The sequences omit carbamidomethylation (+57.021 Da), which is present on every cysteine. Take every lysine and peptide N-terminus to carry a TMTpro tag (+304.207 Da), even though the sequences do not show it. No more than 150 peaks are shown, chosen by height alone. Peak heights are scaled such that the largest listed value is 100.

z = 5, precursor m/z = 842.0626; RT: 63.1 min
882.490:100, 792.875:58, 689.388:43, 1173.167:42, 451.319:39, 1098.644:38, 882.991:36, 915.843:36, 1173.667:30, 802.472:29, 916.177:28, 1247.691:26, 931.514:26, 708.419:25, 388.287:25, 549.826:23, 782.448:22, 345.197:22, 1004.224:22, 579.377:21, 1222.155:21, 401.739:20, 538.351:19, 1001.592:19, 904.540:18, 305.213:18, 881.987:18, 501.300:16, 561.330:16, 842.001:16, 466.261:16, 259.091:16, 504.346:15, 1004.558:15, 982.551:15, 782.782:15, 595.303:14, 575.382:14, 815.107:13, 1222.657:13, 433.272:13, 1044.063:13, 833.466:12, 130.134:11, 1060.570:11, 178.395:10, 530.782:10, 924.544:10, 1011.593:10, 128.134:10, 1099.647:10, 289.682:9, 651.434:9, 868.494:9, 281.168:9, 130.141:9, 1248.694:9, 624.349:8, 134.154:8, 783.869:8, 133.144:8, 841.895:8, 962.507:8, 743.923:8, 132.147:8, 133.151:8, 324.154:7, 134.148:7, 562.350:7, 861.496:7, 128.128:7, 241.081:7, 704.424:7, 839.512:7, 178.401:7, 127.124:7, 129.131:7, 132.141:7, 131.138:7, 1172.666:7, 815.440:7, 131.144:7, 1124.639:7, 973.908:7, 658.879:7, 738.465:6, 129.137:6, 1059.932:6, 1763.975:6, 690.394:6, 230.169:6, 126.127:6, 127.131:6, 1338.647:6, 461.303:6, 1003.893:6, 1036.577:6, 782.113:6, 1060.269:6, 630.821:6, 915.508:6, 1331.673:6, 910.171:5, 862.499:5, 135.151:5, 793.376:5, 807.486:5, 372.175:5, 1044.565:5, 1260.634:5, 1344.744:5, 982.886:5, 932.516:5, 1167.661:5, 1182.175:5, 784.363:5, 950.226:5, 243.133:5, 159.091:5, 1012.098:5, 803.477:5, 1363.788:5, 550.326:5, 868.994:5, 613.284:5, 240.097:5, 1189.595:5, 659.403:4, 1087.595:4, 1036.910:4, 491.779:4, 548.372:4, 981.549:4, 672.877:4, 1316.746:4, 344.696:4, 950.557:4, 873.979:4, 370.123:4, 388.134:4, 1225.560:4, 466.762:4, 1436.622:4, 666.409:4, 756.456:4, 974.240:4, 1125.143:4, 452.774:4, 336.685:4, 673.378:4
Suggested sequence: QQQLEEEAAKPPEPEKPVS[Phospho]PPPVEQK (99%)
Modified residues: phosphorylation on S19; Calculated mass: 4205.2767 Da; Mass error: -0.0 ppm; Explained intensity: 61%; Backbone bonds with an ion: 18 of 25; Protein's organism: Homo sapiens; Precursor neutral mass: 4205.277 Da; Residues whose order the peaks leave open: P11-E13, P14-K16, P17-S19
Annotation: b10(2+) = 882.490, b3 = 689.388, y16-98(2+) = 1173.167, y1 = 451.319, y7 = 1098.644, b10(2+) isotope = 882.991, b16(3+) = 915.843, y16-98(2+) isotope = 1173.667, b4 = 802.472, b16(3+) isotope = 916.177, b5 = 931.514, y3 = 708.419, y7(2+) = 549.826, y2 = 579.377, y16(2+) = 1222.155, y6 = 1001.592, y5 = 904.540, tag ion = 305.213, y6(2+) = 501.300, b2 = 561.330, int. EE = 259.091, int. AK = 504.346, int. PPEPEK = 982.551, int. AAK = 575.382, y16(3+) = 815.107, y16(2+) isotope = 1222.657, b1 = 433.272, b13(2+) = 1044.063, reporter = 130.134, y13-98(2+) = 1011.593, reporter = 128.134, y7 isotope = 1099.647, reporter = 130.141, reporter = 134.154, reporter = 133.144, reporter = 132.147, reporter = 133.151, int. PPE = 324.154, reporter = 134.148, y2-17 = 562.350, reporter = 128.128, int. EE-18 = 241.081, int. EAAK = 704.424, reporter = 127.124, reporter = 129.131, reporter = 132.141, reporter = 131.138, y16(3+) isotope = 815.440, reporter = 131.144, y15-98(2+) = 1124.639, reporter = 129.137, b10 = 1763.975, b3 isotope = 690.394, reporter = 126.127, reporter = 127.131, b9 = 1331.673, reporter = 135.151, y4 = 807.486, int. LEE = 372.175, b13(2+) isotope = 1044.565, b8 = 1260.634, b5 isotope = 932.516, y8-98 = 1167.661, int. LE = 243.133, y13-98(2+) isotope = 1012.098, b4 isotope = 803.477, y10-98 = 1363.788, y7(2+) isotope = 550.326, b7 = 1189.595, int. PEK = 659.403, b10-17(2+) = 873.979, int. EEE-18 = 370.123, int. EEE = 388.134, int. KPPE = 756.456, y15-98(2+) isotope = 1125.143, y5(2+) = 452.774

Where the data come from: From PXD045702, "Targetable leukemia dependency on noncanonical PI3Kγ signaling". Source species: Homo sapiens. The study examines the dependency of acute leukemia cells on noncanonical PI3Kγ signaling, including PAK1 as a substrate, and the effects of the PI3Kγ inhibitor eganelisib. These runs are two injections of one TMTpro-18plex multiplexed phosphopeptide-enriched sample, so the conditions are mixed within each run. Sample conditions: extract: phosphopeptide enrichment (Fe-NTA). Peptides were produced with trypsin as the protease. The instrument was Orbitrap Fusion Lumos, and the fragmentation method was HCD.